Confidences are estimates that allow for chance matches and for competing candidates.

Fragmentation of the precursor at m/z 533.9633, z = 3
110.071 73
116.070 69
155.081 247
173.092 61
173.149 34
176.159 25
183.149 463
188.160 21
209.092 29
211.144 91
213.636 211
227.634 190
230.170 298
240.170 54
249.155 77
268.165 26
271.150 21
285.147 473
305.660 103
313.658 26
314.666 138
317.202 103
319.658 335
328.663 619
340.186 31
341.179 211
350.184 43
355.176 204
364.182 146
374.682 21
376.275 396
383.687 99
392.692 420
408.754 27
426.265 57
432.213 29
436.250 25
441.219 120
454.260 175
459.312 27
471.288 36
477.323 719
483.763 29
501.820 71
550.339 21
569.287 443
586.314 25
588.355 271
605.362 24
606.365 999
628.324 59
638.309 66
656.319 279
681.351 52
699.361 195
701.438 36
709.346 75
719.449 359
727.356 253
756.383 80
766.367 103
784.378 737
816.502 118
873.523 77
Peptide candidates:
  [TMT6plex]-SHDSAGPIETK[TMT6plex] (99%)
Elemental formula: C63[13C]8H116N16[15N]2O23
Mass error: +0.7 ppm
Bonds covered: 10 of 10
Source protein: Myosin heavy chain 95F (jar, Q01989)
Protein positions: 171-181
Cleavage: one end was not made by the enzyme
Order taken from the database: none
Explained peaks: immonium H = 110.071 | internal GP = 155.081 | internal PI-CO = 183.149 | internal PI = 211.144 | b2(2+) = 227.634 | whole tag = 230.170 | internal GPI = 268.165 | b3(2+) = 285.147 | b1 = 317.202 | b4-H2O(2+) = 319.658 | b4(2+) = 328.663 | internal PIE = 340.186 | b5-H2O(2+) = 355.176 | b5(2+) = 364.182 | y1 = 376.275 | b6-H2O(2+) = 383.687 | b6(2+) = 392.692 | y5(2+) = 408.754 | a2 = 426.265 | b7-H2O(2+) = 432.213 | b2-H2O = 436.250 | b7(2+) = 441.219 | b2 = 454.260 | y2-H2O = 459.312 | y2 = 477.323 | b3 = 569.287 | y3-H2O = 588.355 | y3 = 606.365 | a4 = 628.324 | b4-H2O = 638.309 | b4 = 656.319 | a5 = 699.361 | y4-H2O = 701.438 | b5-H2O = 709.346 | y4 = 719.449 | b5 = 727.356 | a6 = 756.383 | b6-H2O = 766.367 | b6 = 784.378 | y5 = 816.502 | y6 = 873.523

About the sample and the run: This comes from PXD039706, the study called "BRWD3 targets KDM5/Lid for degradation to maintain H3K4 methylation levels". Species of origin: Drosophila melanogaster. Experimental condition: material: embryos; time: 18-24 h after egg laying; extract: anti-HA immunoprecipitation; mixed conditions: BRWD3-HA IP and Oregon-R control IP, 3 replicates each. The digest was prepared with trypsin. Recorded with HCD fragmentation (instrument: Orbitrap Fusion).